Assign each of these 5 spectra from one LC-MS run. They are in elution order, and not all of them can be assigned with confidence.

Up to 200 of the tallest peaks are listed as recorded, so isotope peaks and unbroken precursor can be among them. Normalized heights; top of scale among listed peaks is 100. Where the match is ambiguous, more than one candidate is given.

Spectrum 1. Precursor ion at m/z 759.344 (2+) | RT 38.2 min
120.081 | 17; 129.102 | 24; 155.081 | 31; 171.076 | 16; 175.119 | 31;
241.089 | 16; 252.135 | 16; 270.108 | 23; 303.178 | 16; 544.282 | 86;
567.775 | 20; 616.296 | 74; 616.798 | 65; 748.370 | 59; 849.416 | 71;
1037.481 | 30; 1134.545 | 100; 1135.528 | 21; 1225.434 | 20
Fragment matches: y1+ 175.12; y3+ 303.18; y6+ 544.28; y8+ 748.37; y9+ 849.42; y11+ 1037.48; y12+ 1134.55; y12++ 567.78; y13++ 616.30; int(GP) 155.08; int(P(+15.99)G) 171.08; int(GPP) 252.14; Imm-F 120.08; y13++ M+1 616.80
Putative IDs:
* GDGGPPGMTGFP(+15.99)GAAGR, probability 70%
* something else, probability 30%

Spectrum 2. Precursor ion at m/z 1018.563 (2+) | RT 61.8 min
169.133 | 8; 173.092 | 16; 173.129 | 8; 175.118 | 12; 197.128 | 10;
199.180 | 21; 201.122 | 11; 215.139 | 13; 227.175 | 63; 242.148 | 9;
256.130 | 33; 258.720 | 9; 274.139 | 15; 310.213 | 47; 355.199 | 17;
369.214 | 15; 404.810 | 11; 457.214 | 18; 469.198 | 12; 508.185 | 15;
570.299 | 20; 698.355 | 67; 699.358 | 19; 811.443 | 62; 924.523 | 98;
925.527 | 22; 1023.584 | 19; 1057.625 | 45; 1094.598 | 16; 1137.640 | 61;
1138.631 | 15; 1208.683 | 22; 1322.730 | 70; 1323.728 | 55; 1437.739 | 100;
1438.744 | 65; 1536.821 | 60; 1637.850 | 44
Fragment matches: y1+ 175.12; y4+ 457.21; y5+ 570.30; y6+ 698.36; y7+ 811.44; y8+ 924.52; y9+ 1023.58; y10+ 1137.64; y11+ 1208.68; y12+ 1322.73; y13+ 1437.74; y14+ 1536.82; y15+ 1637.85; b2+ 227.18; b3-H2O+ 310.21; b11-H2O+ 1094.60; a2+ 199.18; int(TA) 173.09; int(TV-CO) 173.13; int(LT-H2O) 197.13; int(TV) 201.12; int(LT) 215.14; int(LQ) 242.15; int(TAT-H2O) 256.13; int(TAT) 274.14; y6+ M+1 699.36; y8+ M+1 925.53; y12+ M+1 1323.73; y13+ M+1 1438.74
Putative IDs:
* ILTATVDNANVLLQID(-18.01)NAR, probability 85%
* something else, probability 15%
Molecular formula: C88H150N26O29
Protein match: Keratin, type I cytoskeletal 14 (KRT14, P02533)
Order taken from the database: T3-A4, D16-A18

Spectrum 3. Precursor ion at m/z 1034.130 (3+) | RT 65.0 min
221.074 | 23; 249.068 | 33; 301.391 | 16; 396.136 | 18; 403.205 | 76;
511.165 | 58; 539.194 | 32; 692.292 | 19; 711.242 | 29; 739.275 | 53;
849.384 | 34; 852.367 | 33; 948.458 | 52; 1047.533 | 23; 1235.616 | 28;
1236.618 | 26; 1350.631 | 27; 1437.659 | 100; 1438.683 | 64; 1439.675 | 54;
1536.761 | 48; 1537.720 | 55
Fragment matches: y3+ 403.21; y7+ 849.38; y8+ 948.46; y9+ 1047.53; y11+ 1235.62; y12+ 1350.63; y13+ 1437.66; y14+ 1536.76; b4+ 539.19; b6+ 739.28; b7+ 852.37; y11+ M+1 1236.62
Putative IDs:
* M(+15.99)FFD(-18.01)AELSQMQTHVSDTSVVLSMDNNR, probability 35%
* something else, probability 65%

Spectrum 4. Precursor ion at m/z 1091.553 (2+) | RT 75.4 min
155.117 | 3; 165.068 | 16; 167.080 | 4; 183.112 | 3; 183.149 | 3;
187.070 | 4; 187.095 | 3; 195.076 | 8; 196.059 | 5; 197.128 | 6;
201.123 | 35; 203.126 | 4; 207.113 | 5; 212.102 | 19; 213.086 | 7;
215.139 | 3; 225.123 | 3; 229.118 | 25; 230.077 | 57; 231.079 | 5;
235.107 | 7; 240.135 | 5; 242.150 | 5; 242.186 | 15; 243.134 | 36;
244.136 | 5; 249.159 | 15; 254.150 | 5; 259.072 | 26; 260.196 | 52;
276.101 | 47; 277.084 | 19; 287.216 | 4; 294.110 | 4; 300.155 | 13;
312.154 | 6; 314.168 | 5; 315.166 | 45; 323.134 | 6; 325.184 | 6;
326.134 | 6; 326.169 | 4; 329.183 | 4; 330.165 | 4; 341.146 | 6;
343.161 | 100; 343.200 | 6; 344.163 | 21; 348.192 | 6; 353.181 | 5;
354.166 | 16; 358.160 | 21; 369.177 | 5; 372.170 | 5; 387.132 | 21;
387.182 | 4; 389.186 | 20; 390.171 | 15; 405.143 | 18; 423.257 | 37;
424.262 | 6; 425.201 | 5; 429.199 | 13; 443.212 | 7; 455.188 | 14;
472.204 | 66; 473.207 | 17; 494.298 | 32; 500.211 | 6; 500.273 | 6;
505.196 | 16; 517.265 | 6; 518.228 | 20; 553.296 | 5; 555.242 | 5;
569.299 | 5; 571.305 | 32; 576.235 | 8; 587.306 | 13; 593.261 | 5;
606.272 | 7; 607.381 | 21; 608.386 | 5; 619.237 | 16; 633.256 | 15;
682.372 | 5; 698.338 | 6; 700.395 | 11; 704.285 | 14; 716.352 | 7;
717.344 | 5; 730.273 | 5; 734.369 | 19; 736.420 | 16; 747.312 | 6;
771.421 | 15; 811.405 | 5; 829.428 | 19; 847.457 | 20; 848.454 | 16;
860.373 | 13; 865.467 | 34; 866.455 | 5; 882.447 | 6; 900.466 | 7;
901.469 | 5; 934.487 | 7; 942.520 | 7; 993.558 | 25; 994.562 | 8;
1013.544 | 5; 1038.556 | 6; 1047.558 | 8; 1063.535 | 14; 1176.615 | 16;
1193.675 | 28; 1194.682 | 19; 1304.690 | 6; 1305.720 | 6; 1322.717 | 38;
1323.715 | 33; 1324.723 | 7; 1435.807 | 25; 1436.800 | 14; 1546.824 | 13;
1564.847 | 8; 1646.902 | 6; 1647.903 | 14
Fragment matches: y2+ 260.20; y3+ 423.26; y4+ 494.30; y5+ 607.38; y6+ 736.42; y7+ 865.47; y8+ 993.56; y10+ 1193.68; y11+ 1322.72; y12+ 1435.81; b2+ 230.08; b3+ 343.16; b4+ 472.20; b5+ 619.24; b7+ 860.37; y2-H2O+ 242.19; y7-H2O+ 847.46; y13-NH3+ 1546.82; y14-CH4SO+ 1646.90; b5-CH4SO+ 555.24; b6-NH3+ 730.27; a3+ 315.17; int(SL-H2O) 183.11; int(SL) 201.12; int(AY-CO) 207.11; int(LE-CO) 215.14; int(LE-H2O) 225.12; int(DL) 229.12; int(AY) 235.11; int(QI) 242.15; int(LE) 243.13; int(EM(+15.99)-H2O) 259.07; int(M(+15.99)Q) 276.10; int(EM(+15.99)) 277.08; int(IES-H2O) 312.15; int(ELA) 314.17; int(IES) 330.17; int(LAY) 348.19; int(DLE) 358.16; int(EM(+15.99)Q-H2O) 387.13; int(M(+15.99)QI) 389.19; int(LEM(+15.99)) 390.17; int(EM(+15.99)Q) 405.14; int(EELA) 443.21; int(LKEE) 500.27; int(DLEM(+15.99)) 505.20; int(LEM(+15.99)Q) 518.23; b2+ M+1 231.08; int(LE) M+1 244.14; b3+ M+1 344.16; y3+ M+1 424.26; b4+ M+1 473.21; y5+ M+1 608.39; y7-H2O+ M+1 848.45; y8+ M+1 994.56; y10+ M+1 1194.68; y11+ M+1 1323.72; y11+ M+2 1324.72; y12+ M+1 1436.80
Putative IDs:
* (+43.01)-ADLEM(+15.99)QIESLKEELAYLK, probability 90%
Molecular formula: C95H156N22O34S
Protein match: Keratin, type I cytoskeletal 14 (KRT14, P02533)
Order taken from the database: A1-D2, S9-L10, L17-K18

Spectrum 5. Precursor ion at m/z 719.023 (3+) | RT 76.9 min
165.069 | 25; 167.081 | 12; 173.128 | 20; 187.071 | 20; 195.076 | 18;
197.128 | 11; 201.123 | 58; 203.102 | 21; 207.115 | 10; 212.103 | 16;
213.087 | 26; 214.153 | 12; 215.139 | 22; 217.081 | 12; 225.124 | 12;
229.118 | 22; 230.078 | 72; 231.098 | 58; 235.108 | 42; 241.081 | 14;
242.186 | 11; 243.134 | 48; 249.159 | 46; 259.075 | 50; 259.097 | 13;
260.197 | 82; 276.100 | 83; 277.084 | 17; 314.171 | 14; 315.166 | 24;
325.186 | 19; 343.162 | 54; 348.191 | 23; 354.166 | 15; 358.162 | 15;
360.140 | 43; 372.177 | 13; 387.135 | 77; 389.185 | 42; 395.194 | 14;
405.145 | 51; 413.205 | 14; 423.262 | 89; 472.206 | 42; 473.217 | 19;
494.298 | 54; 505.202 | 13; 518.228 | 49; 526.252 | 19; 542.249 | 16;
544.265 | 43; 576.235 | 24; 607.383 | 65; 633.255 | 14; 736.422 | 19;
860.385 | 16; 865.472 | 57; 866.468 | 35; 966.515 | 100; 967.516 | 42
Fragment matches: y2+ 260.20; y3+ 423.26; y4+ 494.30; y5+ 607.38; y6+ 736.42; y7+ 865.47; y8+ 966.52; b2+ 230.08; b3+ 343.16; b4+ 472.21; b7+ 860.39; y2-H2O+ 242.19; a3+ 315.17; int(ELA) 314.17; int(LAY) 348.19; int(EEL-H2O) 354.17; int(DLE) 358.16; int(TEE) 360.14; int(EEL) 372.18; int(EM(+15.99)Q-H2O) 387.14; int(M(+15.99)QI) 389.19; int(EM(+15.99)Q) 405.15; int(LEM(+15.99)Q) 518.23; y7+ M+1 866.47; y8+ M+1 967.52
Putative IDs:
* (+43.01)-ADLEM(+15.99)QIESLTEELAYLK, probability 85%
* something else, probability 15%
Molecular formula: C93H151N21O35S
Protein match: Keratin, type I cytoskeletal 10 (KRT10, P13645)
Order taken from the database: A1-D2, M5-I7, E8-L10, L17-K18

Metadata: Sampled organism(s): Homo sapiens. Cryo-milled skin was extracted step-wise into a cellular fraction (NaCl/CHAPS), a soluble ECM fraction (chaotrope) and an insoluble ECM fraction (CNBr digest). Each fraction was digested by FASP with trypsin and analysed by nanoLC C18 120-min gradient on an LTQ Orbitrap Velos with top-20 CID. Experimental condition: material: skin, hip. For digestion, trypsin was used. The instrument was LTQ Orbitrap Velos.